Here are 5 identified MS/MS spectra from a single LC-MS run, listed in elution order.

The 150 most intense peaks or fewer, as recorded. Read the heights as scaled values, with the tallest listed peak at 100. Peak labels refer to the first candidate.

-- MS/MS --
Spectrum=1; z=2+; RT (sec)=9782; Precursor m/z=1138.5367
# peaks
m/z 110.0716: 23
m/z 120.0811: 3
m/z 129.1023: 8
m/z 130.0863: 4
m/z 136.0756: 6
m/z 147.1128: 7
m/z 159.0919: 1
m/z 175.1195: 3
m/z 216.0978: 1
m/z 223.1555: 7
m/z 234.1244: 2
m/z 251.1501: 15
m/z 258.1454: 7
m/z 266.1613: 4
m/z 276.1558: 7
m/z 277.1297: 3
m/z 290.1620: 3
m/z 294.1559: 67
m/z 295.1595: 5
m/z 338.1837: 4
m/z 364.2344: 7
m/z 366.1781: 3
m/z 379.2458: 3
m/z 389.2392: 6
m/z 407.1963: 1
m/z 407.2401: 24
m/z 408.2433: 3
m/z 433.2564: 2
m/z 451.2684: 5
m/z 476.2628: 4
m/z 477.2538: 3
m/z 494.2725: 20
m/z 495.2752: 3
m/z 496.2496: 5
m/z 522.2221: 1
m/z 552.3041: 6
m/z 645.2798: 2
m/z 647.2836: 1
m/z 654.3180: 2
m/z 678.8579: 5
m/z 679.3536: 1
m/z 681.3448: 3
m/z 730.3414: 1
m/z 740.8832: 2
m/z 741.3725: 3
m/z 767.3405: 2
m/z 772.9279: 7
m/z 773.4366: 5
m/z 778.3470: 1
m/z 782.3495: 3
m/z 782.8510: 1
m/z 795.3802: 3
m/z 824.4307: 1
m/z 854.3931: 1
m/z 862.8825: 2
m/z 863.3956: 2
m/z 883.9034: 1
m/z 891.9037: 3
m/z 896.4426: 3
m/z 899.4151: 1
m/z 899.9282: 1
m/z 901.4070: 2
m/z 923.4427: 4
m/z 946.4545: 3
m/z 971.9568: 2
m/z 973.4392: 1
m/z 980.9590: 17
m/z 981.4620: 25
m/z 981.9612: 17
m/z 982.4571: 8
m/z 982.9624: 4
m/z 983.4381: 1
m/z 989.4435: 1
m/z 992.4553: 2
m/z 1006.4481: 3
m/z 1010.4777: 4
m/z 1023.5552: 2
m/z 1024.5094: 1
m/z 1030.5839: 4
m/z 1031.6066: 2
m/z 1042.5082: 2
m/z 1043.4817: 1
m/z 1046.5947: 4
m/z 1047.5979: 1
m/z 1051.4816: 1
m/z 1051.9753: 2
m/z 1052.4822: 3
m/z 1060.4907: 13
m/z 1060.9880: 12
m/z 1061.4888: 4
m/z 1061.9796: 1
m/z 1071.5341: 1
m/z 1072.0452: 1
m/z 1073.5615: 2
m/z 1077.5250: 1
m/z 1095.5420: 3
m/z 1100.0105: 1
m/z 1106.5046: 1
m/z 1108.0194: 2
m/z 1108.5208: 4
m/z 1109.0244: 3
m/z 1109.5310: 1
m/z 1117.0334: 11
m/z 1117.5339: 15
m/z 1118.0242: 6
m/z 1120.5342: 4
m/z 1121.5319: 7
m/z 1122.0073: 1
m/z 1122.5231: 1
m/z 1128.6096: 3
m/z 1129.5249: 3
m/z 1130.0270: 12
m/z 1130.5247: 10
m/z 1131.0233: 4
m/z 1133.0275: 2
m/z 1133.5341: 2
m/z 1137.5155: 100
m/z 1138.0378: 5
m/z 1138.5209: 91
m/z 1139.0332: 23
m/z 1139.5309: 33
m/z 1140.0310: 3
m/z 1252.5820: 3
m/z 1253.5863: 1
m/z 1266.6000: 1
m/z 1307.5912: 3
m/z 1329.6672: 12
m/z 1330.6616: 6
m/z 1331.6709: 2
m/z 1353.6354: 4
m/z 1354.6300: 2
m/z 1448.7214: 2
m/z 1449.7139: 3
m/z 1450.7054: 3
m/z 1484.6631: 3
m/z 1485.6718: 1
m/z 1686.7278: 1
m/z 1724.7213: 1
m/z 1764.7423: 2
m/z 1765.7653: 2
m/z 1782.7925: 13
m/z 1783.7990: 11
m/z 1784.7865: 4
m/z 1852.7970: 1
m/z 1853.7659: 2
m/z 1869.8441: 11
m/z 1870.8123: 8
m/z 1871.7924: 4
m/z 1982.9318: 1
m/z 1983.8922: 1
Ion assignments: 110.0716 -> H immonium, 129.1023 -> a1, 130.0863 -> y1-NH3, 136.0756 -> Y immonium, 147.1128 -> y1, 216.0978 -> int TN, 223.1555 -> int HI-CO, 251.1501 -> int HI, 258.1454 -> y2-H2O, 266.1613 -> a2, 276.1558 -> y2, 294.1559 -> b2, 295.1595 -> b2 iso1, 338.1837 -> int HIS, 379.2458 -> a3, 389.2392 -> y3, 407.2401 -> b3, 408.2433 -> b3 iso1, 476.2628 -> b4-H2O, 494.2725 -> b4, 495.2752 -> b4 iso1, 552.3041 -> y4, 681.3448 -> y5, 795.3802 -> y6, 862.8825 -> b15++, 891.9037 -> y15++, 896.4426 -> y7, 923.4427 -> b8, 983.4381 -> y17-NH3++, 1010.4777 -> y8, 1051.4816 -> y18-H2O++, 1051.9753 -> y18-NH3++, 1052.4822 -> y18-NH3++ iso1, 1060.4907 -> y18++, 1060.9880 -> y18++ iso1, 1061.4888 -> y18++ iso2, 1129.5249 -> parent-H2O++, 1130.0270 -> parent-NH3++, 1130.5247 -> parent-NH3++ iso1, 1131.0233 -> parent-NH3++ iso2, 1252.5820 -> y10, 1253.5863 -> y10 iso1, 1266.6000 -> b11, 1353.6354 -> y11, 1354.6300 -> y11 iso1, 1484.6631 -> y12, 1485.6718 -> y12 iso1, 1782.7925 -> y15, 1783.7990 -> y15 iso1, 1852.7970 -> y16-NH3, 1869.8441 -> y16, 1870.8123 -> b16-NH3, 1982.9318 -> y17, 1983.8922 -> b17-NH3
Possible identities:
  (+43.01)-LHISPSNMTNQNTNEYLEK [very high, 99%]

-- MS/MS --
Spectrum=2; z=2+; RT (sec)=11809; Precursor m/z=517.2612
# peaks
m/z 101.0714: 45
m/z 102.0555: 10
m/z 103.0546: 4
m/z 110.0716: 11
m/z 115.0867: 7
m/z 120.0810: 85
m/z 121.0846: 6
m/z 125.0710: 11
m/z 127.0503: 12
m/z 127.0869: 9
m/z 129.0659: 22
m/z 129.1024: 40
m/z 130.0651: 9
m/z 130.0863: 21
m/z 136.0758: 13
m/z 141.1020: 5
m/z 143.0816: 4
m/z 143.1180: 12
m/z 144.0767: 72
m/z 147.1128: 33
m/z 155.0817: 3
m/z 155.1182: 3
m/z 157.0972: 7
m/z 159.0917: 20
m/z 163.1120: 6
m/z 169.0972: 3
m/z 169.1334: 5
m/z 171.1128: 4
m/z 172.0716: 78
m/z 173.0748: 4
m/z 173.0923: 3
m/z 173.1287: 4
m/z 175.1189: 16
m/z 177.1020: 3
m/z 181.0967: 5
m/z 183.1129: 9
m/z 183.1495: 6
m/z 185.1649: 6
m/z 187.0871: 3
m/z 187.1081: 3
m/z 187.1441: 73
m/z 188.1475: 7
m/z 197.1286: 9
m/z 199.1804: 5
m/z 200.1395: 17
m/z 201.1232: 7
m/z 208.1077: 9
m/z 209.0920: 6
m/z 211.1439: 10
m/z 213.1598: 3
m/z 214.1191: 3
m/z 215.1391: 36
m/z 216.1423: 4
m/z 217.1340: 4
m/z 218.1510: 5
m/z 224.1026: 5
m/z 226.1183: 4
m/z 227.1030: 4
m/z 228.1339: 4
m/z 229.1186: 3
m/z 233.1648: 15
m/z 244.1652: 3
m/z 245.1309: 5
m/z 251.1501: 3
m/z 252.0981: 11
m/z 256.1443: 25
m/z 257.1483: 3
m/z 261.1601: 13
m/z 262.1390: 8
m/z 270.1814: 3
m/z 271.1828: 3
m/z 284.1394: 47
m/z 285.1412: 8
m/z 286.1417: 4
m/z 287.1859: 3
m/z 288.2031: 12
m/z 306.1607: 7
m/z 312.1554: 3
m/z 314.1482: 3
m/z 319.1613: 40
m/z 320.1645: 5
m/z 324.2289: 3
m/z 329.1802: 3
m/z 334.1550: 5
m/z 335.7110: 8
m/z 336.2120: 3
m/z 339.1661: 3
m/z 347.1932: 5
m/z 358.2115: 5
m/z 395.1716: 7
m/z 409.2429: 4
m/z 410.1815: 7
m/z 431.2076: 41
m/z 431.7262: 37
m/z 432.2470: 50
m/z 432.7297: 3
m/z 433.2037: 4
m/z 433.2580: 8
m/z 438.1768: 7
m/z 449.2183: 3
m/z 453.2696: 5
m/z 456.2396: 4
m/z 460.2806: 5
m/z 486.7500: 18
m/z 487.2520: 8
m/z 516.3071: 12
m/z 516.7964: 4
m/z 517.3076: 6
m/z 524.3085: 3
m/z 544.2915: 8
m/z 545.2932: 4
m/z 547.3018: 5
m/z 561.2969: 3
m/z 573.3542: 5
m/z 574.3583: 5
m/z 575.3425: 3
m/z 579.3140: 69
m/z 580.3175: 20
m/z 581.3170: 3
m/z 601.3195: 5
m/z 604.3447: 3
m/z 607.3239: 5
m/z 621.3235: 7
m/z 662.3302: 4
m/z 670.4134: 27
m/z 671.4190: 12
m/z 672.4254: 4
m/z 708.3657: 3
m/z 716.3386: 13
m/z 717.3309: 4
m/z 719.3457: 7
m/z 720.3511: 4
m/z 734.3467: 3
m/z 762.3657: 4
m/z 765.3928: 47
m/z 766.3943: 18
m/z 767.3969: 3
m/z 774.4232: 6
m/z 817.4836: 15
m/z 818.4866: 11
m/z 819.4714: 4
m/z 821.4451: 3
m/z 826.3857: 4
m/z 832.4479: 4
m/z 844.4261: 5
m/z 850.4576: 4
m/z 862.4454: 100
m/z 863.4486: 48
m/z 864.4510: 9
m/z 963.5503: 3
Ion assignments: 101.0714 -> Q immonium, 120.0810 -> F immonium, 121.0846 -> F immonium iso1, 129.1024 -> y1-H2O, 130.0863 -> y1-NH3, 143.1180 -> int LG-CO, 144.0767 -> a1, 147.1128 -> y1, 159.0917 -> W immonium, 171.1128 -> int LG, 172.0716 -> b1, 173.0748 -> b1 iso1, 233.1648 -> int FL-CO, 252.0981 -> b2-NH3, 256.1443 -> int PW-CO, 257.1483 -> int PW-CO iso1, 261.1601 -> int FL, 262.1390 -> y2, 284.1394 -> int PW, 285.1412 -> int PW iso1, 286.1417 -> int LGD, 306.1607 -> int WF-CO, 319.1613 -> y3, 320.1645 -> y3 iso1, 334.1550 -> int WF, 431.2076 -> int PWF, 431.7262 -> y7++, 432.2470 -> y4, 438.1768 -> b3-NH3, 544.2915 -> int PWFL, 545.2932 -> int PWFL iso1, 579.3140 -> y5, 580.3175 -> y5 iso1, 581.3170 -> y5 iso2, 716.3386 -> int PWFLGD, 765.3928 -> y6, 766.3943 -> y6 iso1, 767.3969 -> y6 iso2, 862.4454 -> y7, 863.4486 -> y7 iso1, 864.4510 -> y7 iso2
Possible identities:
  (+43.01)-QPWFLGDK [very high, 99%]

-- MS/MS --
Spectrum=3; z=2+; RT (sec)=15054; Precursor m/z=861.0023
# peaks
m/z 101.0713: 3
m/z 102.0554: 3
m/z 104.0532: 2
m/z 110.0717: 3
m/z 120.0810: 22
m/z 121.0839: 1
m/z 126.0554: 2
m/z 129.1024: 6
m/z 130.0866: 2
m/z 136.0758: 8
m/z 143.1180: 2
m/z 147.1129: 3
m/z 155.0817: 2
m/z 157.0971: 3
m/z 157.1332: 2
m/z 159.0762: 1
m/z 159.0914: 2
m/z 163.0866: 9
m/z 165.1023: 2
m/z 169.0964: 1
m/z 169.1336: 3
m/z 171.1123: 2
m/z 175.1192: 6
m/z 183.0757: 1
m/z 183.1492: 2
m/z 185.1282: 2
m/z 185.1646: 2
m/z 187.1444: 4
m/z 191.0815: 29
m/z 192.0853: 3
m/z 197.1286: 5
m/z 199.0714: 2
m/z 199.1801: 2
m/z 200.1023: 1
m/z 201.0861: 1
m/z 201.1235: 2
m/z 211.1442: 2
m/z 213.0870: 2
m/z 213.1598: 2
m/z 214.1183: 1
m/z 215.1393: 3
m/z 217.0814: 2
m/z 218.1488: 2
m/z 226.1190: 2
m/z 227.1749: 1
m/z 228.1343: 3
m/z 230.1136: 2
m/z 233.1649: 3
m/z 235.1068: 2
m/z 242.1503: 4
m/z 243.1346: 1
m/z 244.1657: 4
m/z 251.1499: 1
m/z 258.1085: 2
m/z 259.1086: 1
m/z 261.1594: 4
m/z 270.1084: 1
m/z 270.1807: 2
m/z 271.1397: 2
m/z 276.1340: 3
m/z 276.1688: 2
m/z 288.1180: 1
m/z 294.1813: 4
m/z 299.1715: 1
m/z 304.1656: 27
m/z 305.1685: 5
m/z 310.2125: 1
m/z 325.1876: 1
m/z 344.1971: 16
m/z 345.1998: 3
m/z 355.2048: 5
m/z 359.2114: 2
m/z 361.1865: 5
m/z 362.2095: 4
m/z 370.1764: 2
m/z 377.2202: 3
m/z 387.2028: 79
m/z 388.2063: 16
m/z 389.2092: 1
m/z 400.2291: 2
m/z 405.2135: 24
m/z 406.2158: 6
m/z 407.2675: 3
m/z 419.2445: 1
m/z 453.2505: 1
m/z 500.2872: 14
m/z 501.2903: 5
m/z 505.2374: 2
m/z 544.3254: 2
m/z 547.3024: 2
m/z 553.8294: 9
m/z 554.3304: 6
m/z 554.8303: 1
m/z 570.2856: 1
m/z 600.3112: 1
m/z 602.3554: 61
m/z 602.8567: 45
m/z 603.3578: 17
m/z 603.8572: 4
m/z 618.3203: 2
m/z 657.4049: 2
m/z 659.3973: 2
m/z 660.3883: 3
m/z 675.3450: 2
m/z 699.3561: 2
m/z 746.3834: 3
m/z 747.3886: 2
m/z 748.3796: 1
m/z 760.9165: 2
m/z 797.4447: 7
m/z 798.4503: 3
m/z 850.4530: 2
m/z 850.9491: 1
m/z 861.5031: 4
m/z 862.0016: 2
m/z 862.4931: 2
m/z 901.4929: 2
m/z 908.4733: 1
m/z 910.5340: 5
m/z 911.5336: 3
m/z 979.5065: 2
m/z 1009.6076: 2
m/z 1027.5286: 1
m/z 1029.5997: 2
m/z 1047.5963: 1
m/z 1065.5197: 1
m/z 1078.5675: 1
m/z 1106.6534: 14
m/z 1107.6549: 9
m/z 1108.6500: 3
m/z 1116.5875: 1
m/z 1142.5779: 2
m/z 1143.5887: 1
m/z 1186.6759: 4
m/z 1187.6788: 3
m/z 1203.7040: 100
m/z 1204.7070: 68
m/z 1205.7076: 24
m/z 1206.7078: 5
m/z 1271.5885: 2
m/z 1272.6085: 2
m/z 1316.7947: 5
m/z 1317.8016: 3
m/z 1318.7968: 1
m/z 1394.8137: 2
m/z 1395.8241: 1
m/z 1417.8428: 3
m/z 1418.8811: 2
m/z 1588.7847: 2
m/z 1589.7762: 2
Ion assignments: 101.0713 -> Q immonium, 104.0532 -> M immonium, 110.0717 -> H immonium, 120.0810 -> F immonium, 121.0839 -> F immonium iso1, 163.0866 -> a1, 169.1336 -> int PV-CO, 175.1192 -> y1, 183.1492 -> int LP-CO, 185.1646 -> int VL-CO, 187.1444 -> int LT-CO, 191.0815 -> b1, 192.0853 -> b1 iso1, 197.1286 -> int PV, 211.1442 -> int LP, 213.1598 -> int VL, 215.1393 -> int LT, 242.1503 -> int LQ, 251.1499 -> int LH, 276.1688 -> a2, 294.1813 -> int PPV, 304.1656 -> b2, 305.1685 -> b2 iso1, 310.2125 -> int PVL, 377.2202 -> a3, 387.2028 -> b3-H2O, 388.2063 -> b3-H2O iso1, 389.2092 -> b3-H2O iso2, 405.2135 -> b3, 406.2158 -> b3 iso1, 407.2675 -> int LPPV, 419.2445 -> y3, 500.2872 -> b4-H2O, 501.2903 -> b4-H2O iso1, 544.3254 -> int PPVLH, 547.3024 -> y4, 553.8294 -> y9++, 554.3304 -> y9++ iso1, 554.8303 -> y9++ iso2, 602.3554 -> y10++, 602.8567 -> y10++ iso1, 603.3578 -> y10++ iso2, 603.8572 -> y10++ iso3, 657.4049 -> int PPVLHL, 660.3883 -> y5, 797.4447 -> y6, 798.4503 -> y6 iso1, 910.5340 -> y7, 911.5336 -> y7 iso1, 1009.6076 -> y8, 1106.6534 -> y9, 1107.6549 -> y9 iso1, 1108.6500 -> y9 iso2, 1186.6759 -> y10-NH3, 1187.6788 -> y10-NH3 iso1, 1203.7040 -> y10, 1204.7070 -> y10 iso1, 1205.7076 -> y10 iso2, 1206.7078 -> y10 iso3, 1316.7947 -> y11, 1317.8016 -> y11 iso1, 1318.7968 -> y11 iso2, 1417.8428 -> y12
Possible identities:
  (+43.01)-FLTLPPVLHLQLMR [very high, 99%]

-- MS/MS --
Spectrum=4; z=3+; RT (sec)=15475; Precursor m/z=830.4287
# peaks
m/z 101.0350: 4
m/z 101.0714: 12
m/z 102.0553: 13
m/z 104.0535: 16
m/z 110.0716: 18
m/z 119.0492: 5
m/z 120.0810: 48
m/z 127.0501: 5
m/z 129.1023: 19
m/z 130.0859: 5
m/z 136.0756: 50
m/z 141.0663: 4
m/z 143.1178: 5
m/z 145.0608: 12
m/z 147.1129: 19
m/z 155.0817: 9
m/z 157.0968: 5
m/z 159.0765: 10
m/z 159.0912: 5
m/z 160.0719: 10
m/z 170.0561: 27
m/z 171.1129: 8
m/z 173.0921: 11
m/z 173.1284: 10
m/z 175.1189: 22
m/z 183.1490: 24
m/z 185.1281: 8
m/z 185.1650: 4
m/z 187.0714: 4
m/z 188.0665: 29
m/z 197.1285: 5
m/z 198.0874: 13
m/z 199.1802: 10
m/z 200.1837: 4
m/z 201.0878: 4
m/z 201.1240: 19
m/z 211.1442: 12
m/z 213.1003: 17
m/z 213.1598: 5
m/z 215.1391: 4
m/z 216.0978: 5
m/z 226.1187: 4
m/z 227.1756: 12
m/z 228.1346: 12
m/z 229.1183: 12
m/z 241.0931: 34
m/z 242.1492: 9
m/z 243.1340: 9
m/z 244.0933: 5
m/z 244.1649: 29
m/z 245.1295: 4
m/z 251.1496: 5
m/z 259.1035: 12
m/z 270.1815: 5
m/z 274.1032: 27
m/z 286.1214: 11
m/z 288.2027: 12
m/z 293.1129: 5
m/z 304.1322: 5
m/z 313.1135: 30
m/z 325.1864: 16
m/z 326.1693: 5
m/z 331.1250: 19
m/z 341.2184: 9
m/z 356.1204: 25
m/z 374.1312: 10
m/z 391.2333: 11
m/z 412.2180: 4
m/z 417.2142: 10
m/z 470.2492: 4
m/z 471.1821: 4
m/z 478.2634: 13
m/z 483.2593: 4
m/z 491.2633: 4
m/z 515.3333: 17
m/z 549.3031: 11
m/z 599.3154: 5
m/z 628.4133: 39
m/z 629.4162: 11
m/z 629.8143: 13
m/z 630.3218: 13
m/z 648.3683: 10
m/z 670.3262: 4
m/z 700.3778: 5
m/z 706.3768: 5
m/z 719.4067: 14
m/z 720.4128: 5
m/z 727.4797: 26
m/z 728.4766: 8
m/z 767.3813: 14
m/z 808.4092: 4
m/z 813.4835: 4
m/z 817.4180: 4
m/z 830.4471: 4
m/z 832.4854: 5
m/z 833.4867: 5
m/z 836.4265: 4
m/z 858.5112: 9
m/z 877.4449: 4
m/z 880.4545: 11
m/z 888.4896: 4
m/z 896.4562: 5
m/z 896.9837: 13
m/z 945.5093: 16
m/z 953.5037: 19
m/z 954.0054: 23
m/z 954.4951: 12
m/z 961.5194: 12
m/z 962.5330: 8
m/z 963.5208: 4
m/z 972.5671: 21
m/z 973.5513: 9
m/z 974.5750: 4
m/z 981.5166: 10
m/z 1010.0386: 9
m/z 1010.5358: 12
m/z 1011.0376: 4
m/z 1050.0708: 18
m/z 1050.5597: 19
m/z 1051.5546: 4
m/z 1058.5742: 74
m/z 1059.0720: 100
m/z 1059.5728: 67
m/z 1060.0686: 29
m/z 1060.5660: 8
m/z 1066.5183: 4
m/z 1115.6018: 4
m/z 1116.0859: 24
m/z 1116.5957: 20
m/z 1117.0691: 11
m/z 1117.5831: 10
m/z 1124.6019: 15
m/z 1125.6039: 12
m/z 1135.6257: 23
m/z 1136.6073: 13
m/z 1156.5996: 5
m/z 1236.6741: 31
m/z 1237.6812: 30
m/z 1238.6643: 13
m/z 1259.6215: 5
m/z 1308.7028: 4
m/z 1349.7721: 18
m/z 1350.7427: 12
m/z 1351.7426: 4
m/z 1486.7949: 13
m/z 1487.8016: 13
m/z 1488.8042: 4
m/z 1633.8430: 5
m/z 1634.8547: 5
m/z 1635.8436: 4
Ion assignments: 101.0350 -> b1, 104.0535 -> M immonium, 110.0716 -> H immonium, 120.0810 -> F immonium, 136.0756 -> Y immonium, 141.0663 -> int SA-H2O, 159.0765 -> int SA, 160.0719 -> a2, 170.0561 -> b2-H2O, 175.1189 -> y1, 183.1490 -> int PL-CO, 185.1650 -> int VL-CO, 187.0714 -> int AD, 188.0665 -> b2, 197.1285 -> int LT-H2O, 199.1802 -> int LL-CO, 211.1442 -> int PL, 213.1598 -> int VL, 215.1391 -> int LT, 227.1756 -> int LL, 228.1346 -> int LN, 241.0931 -> b3-H2O, 251.1496 -> int HL, 259.1035 -> b3, 274.1032 -> int SAD, 288.2027 -> y2, 325.1864 -> int PLN, 326.1693 -> int DPL, 341.2184 -> int LNL, 356.1204 -> b4-H2O, 374.1312 -> b4, 412.2180 -> int PLNS, 471.1821 -> b5, 483.2593 -> int PLNSA, 515.3333 -> y4, 628.4133 -> y5, 629.4162 -> y5 iso1, 630.3218 -> int PLNSAF, 727.4797 -> y6, 728.4766 -> y6 iso1, 858.5112 -> y7, 953.5037 -> y16++, 954.0054 -> y16++ iso1, 972.5671 -> y8, 1010.0386 -> y17++, 1010.5358 -> y17++ iso1, 1011.0376 -> y17++ iso2, 1050.0708 -> y18-NH3++, 1058.5742 -> y18++, 1059.0720 -> y18++ iso1, 1059.5728 -> y18++ iso2, 1060.0686 -> y18++ iso3, 1116.0859 -> y19++, 1116.5957 -> y19++ iso1, 1135.6257 -> y9, 1236.6741 -> y10, 1237.6812 -> y10 iso1, 1349.7721 -> y11
Possible identities:
  (+43.01)-GSADPLNSAFHLTYNMVLNLLR [very high, 99%]

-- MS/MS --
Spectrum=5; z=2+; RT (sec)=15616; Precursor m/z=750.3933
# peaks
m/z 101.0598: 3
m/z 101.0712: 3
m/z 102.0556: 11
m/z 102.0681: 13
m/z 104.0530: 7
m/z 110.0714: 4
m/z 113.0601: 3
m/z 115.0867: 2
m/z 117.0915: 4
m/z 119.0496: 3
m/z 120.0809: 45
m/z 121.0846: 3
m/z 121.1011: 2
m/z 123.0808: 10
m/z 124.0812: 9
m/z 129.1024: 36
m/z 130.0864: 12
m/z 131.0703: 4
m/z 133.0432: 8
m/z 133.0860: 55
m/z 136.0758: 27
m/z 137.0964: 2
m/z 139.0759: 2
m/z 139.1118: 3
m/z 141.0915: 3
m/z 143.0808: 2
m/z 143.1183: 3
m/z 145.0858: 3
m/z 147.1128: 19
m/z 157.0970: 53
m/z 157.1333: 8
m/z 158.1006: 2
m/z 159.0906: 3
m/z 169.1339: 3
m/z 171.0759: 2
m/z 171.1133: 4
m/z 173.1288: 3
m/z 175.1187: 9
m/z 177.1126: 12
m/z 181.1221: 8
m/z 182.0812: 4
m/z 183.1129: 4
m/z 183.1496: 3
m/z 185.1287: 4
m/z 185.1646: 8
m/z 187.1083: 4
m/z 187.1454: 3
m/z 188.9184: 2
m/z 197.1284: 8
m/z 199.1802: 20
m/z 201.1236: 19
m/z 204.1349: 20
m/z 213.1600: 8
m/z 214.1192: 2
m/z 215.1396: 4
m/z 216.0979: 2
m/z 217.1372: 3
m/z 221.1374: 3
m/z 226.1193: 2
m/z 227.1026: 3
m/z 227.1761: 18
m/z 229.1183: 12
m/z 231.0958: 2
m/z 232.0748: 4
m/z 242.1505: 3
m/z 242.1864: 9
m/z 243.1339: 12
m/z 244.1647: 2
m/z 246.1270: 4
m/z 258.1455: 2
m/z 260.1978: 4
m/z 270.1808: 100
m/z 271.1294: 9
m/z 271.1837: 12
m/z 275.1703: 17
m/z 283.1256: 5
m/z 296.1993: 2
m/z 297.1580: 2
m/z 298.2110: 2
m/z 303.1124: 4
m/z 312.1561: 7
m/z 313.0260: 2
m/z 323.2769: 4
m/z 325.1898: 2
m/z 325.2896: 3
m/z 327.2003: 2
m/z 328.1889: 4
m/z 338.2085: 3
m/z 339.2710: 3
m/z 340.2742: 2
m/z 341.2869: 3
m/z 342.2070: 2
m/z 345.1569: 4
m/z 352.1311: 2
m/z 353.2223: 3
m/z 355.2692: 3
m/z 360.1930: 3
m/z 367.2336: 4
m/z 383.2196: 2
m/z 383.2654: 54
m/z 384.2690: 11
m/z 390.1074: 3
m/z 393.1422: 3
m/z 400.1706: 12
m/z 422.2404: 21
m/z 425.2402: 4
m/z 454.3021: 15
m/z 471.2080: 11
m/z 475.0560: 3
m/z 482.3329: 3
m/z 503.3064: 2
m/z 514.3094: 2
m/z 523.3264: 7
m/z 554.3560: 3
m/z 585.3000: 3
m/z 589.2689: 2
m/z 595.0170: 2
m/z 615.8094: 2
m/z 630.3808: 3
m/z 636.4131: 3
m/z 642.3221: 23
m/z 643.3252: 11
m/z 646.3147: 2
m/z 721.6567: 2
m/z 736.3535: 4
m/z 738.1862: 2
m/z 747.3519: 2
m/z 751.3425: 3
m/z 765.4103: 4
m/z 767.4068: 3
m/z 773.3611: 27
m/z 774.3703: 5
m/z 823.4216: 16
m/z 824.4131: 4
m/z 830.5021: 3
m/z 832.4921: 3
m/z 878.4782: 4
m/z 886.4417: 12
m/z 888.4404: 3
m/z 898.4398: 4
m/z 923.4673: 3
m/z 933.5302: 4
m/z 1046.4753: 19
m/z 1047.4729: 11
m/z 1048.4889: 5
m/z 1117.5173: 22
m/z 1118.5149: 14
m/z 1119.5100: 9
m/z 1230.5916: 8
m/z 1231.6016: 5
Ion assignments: 104.0530 -> M immonium, 120.0809 -> F immonium, 121.0846 -> F immonium iso1, 129.1024 -> a1, 130.0864 -> y1-NH3, 133.0432 -> C(cam) immonium, 136.0758 -> Y immonium, 147.1128 -> y1, 157.0970 -> b1, 157.1333 -> int LA-CO, 158.1006 -> b1 iso1, 185.1287 -> int LA, 187.1083 -> y2-NH3, 199.1802 -> int IL-CO, 204.1349 -> y2, 227.1761 -> int IL, 232.0748 -> int AC(+57.02), 242.1864 -> a2, 258.1455 -> y3-NH3, 270.1808 -> b2, 271.1837 -> b2 iso1, 275.1703 -> y3, 298.2110 -> int ILA, 345.1569 -> int LAC(+57.02), 352.1311 -> int MGY, 355.2692 -> a3, 383.2654 -> b3, 384.2690 -> b3 iso1, 422.2404 -> y4, 454.3021 -> b4, 585.3000 -> y5, 615.8094 -> y11++, 642.3221 -> y6, 643.3252 -> y6 iso1, 773.3611 -> y7, 774.3703 -> y7 iso1, 886.4417 -> y8, 1046.4753 -> y9, 1047.4729 -> y9 iso1, 1117.5173 -> y10, 1118.5149 -> y10 iso1, 1119.5100 -> y10 iso2, 1230.5916 -> y11, 1231.6016 -> y11 iso1
Possible identities:
  (+43.01)-LILAC(+57.02)IMGYFAGK [very high, 99%]

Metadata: Sample origin: Homo sapiens. Experimental condition: material: cell line; strain: KURAMOCHI. Proteins were subjected to digestion with trypsin. The fragmentation method was HCD.